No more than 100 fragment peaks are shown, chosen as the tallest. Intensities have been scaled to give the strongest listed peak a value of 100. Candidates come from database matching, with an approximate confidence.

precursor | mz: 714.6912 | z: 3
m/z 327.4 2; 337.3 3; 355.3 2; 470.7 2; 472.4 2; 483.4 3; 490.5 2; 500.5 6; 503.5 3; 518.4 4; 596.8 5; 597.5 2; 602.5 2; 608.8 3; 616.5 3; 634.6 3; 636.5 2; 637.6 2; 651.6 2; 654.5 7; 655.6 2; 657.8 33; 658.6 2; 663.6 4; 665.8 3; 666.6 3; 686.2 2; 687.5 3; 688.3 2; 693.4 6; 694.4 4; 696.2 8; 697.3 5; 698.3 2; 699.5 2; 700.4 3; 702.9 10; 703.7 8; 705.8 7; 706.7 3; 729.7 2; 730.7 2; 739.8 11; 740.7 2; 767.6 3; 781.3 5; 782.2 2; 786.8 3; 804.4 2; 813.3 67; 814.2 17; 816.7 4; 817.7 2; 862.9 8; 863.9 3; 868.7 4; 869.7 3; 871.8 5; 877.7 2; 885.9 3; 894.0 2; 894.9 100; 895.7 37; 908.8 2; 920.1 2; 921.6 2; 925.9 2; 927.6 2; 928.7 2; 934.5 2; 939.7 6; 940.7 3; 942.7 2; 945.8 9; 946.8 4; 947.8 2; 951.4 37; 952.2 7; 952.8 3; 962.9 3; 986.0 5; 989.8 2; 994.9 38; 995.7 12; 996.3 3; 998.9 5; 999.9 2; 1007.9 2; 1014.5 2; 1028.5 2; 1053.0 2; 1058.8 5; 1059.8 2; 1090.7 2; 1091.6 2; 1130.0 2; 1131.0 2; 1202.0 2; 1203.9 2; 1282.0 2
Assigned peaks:
y12²⁺ 739.8
b14²⁺ or y13²⁺ 813.3
y14²⁺ 894.9
y8-H2O 921.6
y15²⁺ 951.4
y16²⁺ 994.9
Interpretation: GPSLYFM(ox)DYIATLHQLEK (confidence 0.99)
Modified residues: oxidation on M7
Elemental formula: C99H148N22O29S
Calculated mass: 2141.0503 Da
Precursor error: +0.7 ppm
Share of listed intensity explained: 40%
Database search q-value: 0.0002
Neutral mass: 2141.052 Da
Residues the ladder does not order: G1-P2, Y5-F6, M7-K18

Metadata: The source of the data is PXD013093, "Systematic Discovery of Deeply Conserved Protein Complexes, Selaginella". The sample was obtained from Selaginella moellendorffii. The sample: run type: fraction series; material: green tissue; extract: native protein extract, size exclusion chromatography; fraction: SEC fraction 12. Protein digestion was performed with trypsin. Analysis was carried out on Orbitrap Fusion Lumos. Low-resolution MS/MS; allow 0.5 m/z on fragment masses.